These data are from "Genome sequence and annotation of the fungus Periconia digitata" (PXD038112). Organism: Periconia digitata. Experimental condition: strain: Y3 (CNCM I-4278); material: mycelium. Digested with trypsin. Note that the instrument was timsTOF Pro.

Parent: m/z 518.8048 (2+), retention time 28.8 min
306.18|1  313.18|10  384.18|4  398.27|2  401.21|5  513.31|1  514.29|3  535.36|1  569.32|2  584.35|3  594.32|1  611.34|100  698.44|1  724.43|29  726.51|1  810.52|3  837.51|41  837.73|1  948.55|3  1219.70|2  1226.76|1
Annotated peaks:
306.18,y5^2+
313.18,b3
384.18,y3-17
401.21,y3
514.29,y4
594.32,y5-17
611.34,y5
724.43,y6
837.51,y7
948.55,y8-17
Potential peptides:
#1 AQLLPIPER | high
Modified residues: none
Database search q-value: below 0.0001
Protein's organism: Periconia digitata